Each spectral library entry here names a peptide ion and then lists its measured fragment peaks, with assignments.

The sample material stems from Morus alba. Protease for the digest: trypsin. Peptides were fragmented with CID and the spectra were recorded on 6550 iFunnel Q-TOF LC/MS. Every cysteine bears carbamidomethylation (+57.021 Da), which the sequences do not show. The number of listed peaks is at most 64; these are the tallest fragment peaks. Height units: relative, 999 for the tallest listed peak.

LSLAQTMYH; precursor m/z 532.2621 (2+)
72.081/73,73.083/184,86.096/999 "imm L/I",
119.050/75,120.079/120,140.067/100,
141.098/73,156.075/254 "y1",157.061/141,
173.126/131 "a2",183.110/78 "b2-18",199.177/139,
201.121/152 "b2",202.149/96,212.101/107,
226.152/76,254.150/146,260.608/154,
267.141/71,296.196/392 "b3-18",303.141/112,
377.117/61,382.189/148,397.201/67,
404.691/147,411.238/87,412.148/62,
433.486/124,435.878/103,448.223/171,
451.647/70,454.527/146,455.691/70,
472.206/62,479.217/169,491.633/77,
495.283/144 "b5-18",502.745/74,504.220/64,
519.893/67,522.663/134,523.751/168 "parent-17^2",
525.537/158,527.255/67,552.237/111,
571.904/70,576.260/77,608.776/72,
628.192/123,654.746/139,661.270/97 "y5-18",
662.253/83 "y5-17",668.355/144,680.292/86,
698.301/67,715.269/106,737.314/62,
750.327/322 "y6",764.367/141,768.396/113,
781.334/68,828.388/162,863.405/136 "y7",
950.421/68 "y8"
Certainty: good